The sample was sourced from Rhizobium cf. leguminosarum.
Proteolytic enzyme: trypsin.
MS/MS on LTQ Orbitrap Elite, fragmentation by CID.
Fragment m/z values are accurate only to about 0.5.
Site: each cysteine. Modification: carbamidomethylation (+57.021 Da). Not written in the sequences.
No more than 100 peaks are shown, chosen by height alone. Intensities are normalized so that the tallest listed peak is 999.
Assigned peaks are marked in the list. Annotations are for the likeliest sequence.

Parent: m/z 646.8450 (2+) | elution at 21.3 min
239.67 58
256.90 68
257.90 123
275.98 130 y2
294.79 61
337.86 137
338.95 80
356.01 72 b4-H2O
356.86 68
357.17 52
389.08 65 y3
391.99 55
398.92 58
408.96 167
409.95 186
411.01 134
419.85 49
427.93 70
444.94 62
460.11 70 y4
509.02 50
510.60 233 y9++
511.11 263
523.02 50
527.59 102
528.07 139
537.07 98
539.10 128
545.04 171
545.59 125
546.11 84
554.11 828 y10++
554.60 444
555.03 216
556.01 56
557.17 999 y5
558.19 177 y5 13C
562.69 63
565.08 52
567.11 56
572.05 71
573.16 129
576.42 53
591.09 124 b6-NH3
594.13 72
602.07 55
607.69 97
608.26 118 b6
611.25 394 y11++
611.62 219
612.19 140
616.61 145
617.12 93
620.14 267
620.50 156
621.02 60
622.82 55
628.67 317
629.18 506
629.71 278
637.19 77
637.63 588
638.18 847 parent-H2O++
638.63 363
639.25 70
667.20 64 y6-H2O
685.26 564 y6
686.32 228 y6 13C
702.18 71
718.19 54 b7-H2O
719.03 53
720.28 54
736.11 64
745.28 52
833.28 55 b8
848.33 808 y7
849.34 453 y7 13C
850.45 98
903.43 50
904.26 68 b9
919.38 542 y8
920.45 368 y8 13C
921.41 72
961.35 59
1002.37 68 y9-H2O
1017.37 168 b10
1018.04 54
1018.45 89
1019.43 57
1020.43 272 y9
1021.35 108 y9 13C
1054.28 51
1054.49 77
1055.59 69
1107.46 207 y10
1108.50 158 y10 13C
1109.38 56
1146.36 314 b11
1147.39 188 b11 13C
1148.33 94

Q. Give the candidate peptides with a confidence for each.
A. ANSTAYKPALEK, 99%

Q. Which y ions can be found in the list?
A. y2, y3, y4, y5, y6, y7, y8, y9, y10 and y11.

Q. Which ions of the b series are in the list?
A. b6, b8, b9, b10 and b11.

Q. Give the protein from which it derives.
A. Peptidase M29 (A4U53_30925, A0A179BFF3, Rhizobium leguminosarum), residues 131 to 142; it is shared, with other genes numbering 20.

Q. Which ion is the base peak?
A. Assignment for m/z 557.17: y5, i.e. the last 5 residues (PALEK), charge 1+.